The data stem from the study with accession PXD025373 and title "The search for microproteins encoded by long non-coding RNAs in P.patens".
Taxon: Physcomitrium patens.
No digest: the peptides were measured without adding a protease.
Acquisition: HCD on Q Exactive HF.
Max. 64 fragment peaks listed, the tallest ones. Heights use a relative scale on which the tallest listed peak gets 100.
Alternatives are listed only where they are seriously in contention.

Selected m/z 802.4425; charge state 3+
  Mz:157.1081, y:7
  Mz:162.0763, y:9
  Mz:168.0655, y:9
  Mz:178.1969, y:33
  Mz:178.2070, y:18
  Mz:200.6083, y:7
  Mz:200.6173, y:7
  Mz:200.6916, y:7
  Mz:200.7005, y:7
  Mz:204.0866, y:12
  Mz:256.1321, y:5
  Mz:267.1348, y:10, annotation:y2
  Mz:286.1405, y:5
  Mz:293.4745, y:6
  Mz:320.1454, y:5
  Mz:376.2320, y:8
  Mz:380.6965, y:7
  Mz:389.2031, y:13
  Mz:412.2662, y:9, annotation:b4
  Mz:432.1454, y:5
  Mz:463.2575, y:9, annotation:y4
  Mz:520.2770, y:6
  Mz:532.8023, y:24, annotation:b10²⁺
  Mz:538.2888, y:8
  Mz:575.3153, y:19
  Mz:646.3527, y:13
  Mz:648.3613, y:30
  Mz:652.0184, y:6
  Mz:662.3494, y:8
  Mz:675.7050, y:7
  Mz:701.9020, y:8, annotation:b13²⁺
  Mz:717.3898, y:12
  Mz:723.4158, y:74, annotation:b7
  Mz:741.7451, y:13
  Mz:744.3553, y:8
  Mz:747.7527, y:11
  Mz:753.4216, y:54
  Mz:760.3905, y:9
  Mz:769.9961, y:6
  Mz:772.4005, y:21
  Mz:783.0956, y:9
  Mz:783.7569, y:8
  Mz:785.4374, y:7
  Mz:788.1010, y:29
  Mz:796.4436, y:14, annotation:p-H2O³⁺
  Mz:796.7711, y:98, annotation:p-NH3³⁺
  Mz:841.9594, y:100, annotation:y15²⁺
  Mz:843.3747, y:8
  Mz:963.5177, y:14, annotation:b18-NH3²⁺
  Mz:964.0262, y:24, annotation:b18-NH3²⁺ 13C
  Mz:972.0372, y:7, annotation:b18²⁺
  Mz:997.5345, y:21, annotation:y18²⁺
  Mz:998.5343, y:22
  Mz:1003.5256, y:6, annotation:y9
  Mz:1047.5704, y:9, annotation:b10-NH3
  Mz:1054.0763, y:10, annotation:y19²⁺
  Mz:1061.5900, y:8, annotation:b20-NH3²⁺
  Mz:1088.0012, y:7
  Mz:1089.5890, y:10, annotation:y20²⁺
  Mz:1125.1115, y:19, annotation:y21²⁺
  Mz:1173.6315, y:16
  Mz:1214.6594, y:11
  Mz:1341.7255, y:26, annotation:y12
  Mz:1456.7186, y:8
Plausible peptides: {"RAAIPVDNARPLQNVNGRPVTF": "90%"}
Mods: none
Elemental formula: C105H173N35O30
Monoisotopic mass: 2404.3088 Da
Cleavages seen: 9 of 21
Precursor neutral mass: 2404.306 Da
Order taken from the database: P5-D7, N8-R10, P11-Q13, N14-R18, P19-V20, T21-F22